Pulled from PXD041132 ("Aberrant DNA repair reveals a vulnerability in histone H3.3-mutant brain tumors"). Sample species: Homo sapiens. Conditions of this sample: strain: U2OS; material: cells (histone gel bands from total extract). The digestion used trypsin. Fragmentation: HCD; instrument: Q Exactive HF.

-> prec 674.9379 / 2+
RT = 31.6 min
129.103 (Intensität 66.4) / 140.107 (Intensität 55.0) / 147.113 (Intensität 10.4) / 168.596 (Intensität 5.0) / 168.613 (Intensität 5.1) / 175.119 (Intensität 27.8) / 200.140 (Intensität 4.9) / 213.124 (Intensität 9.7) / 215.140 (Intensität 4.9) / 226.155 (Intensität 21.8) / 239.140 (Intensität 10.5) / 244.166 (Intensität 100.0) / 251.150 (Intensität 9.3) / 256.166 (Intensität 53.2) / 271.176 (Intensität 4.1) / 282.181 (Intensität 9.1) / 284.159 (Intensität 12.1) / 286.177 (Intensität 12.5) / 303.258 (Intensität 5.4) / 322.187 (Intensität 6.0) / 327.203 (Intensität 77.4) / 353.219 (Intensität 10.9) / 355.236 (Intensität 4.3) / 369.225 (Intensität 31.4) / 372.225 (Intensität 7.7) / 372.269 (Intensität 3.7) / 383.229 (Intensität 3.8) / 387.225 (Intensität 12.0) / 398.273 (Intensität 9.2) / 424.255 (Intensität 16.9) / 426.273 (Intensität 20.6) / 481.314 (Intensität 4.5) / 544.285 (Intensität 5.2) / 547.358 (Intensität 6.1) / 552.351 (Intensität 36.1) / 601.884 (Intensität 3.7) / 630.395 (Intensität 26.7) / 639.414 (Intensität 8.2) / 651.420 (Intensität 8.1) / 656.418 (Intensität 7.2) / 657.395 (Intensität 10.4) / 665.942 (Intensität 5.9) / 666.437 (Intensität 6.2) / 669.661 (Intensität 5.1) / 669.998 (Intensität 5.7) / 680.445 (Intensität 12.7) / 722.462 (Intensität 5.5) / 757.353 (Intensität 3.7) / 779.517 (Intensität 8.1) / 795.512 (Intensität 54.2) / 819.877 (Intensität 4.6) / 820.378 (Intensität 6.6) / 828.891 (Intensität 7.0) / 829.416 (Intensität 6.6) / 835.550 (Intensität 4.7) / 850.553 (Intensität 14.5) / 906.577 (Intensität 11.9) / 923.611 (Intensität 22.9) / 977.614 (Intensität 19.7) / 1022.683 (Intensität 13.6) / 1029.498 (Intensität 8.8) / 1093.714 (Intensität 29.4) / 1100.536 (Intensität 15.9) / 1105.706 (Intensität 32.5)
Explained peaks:
147.113  y1 +K
244.166  y2 +P
795.512  y7
923.611  y8 +K
1022.683  y9 +V
1093.714  y10 +A
547.358  y10++
639.414  y11++ +K[Propionyl]
256.166  b2 +AK[Propionyl]
327.203  b3 +A
426.273  b4 +V
651.420  b6 +KP
835.550  b7 +K[Propionyl]
906.577  b8 +A
977.614  b9 +A
1105.706  b10 +K
601.884  b11++ +P
129.103  y1-H2O
226.155  y2-H2O
355.236  y3-NH3
239.140  b2-NH3
665.942  p-H2O++
200.140  internal AK
271.176  internal AAK
282.181  internal PK[Propionyl]
353.219  internal PK[Propionyl]A
424.255  internal PK[Propionyl]AA
481.314  internal KPK[Propionyl]A
552.351  internal PK[Propionyl]AAK
Potential peptides:
- AK[Propionyl]AVKPK[Propionyl]AAKPK (60%)
- AK[Propionyl]AVKPKAAK[Propionyl]PK (30%)
Same sequence; the site is what is uncertain.
Neutral mass: 1347.861 Da